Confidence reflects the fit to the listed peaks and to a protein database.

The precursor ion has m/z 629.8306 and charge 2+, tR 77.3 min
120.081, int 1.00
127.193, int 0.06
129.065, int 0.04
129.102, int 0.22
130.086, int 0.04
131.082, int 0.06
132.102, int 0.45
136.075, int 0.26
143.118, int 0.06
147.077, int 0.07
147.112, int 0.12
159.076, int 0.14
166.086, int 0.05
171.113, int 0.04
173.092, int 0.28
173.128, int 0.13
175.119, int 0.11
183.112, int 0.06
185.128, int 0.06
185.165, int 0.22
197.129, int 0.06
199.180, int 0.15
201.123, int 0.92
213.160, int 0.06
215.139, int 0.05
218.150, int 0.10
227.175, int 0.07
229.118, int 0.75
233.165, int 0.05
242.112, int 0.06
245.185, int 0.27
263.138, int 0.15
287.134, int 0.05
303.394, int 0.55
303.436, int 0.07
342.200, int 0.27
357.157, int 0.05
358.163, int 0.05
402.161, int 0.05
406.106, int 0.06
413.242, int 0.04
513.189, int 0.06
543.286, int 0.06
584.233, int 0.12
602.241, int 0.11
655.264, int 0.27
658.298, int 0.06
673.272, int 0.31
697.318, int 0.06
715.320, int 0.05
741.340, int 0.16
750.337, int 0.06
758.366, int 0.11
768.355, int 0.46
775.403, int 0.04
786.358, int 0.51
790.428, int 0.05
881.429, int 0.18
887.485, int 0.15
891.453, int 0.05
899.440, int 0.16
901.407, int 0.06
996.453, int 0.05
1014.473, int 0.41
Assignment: GAGTDEAALIDIL (firm)
Modifications: none | Chemical formula: C54H91N13O21 | Mass error: +1.1 ppm | Cleavages seen: 9 of 12 | Precursor neutral mass: 1257.647 Da
Peak assignments:
y(1)	132.102
y(2)	245.185
b(2)	129.065
b(4)	287.134
b(5)	402.161
b(7)	602.241
b(8)	673.272
b(9)	786.358
b(10)	899.440
b(11)	1014.473
y(2)-H2O	227.175
y(3)-H2O	342.200
b(6)-H2O	513.189
b(7)-H2O	584.233
b(8)-H2O	655.264
b(9)-H2O	768.355
b(10)-H2O	881.429
b(11)-H2O	996.453
a(9)	758.366
ALID internal	413.242

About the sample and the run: The proteins had been digested by trypsin. Fragmentation mode: HCD.